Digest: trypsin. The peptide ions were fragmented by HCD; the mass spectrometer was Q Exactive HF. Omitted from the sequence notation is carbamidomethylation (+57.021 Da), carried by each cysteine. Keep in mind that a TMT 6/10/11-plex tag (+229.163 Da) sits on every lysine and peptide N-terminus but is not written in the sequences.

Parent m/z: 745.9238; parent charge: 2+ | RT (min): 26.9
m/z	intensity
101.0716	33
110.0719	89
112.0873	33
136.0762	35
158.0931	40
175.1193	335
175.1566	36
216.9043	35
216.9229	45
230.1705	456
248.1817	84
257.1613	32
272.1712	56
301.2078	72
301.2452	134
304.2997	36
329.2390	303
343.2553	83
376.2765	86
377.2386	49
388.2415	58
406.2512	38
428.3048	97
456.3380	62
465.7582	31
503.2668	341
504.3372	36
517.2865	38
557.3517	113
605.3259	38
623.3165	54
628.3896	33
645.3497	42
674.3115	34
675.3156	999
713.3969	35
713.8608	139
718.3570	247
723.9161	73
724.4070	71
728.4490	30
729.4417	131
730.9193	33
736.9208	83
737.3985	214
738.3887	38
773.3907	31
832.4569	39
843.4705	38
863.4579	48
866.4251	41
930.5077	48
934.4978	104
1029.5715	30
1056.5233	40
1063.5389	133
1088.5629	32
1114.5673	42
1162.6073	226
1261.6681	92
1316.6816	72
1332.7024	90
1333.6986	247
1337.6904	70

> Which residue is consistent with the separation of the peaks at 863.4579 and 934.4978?
Difference 71.0399, in line with alanine (A) (residue mass 71.0371).

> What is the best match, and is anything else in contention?
VVEATNSVTSVR [very high]

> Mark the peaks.
112.0873 imm(R-NH3); 158.0931 y1-NH3; 175.1193 y1; 230.1705 cleaved tag; 257.1613 y2-NH3; 301.2452 a1; 329.2390 b1; 428.3048 b2; 557.3517 b3; 628.3896 b4; 729.4417 b5; 736.9208 prec-H2O++; 737.3985 prec-NH3++; 843.4705 b6; 863.4579 y8; 930.5077 b7; 934.4978 y9; 1029.5715 b8; 1063.5389 y10; 1162.6073 y11
Probably mixed in: FNNLNQQVER, charge 2, m/z 745.90; its peaks: 605.3259 b3; 773.3907 y6; 832.4569 b5; 1088.5629 b7; 1114.5673 y9; 1316.6816 b9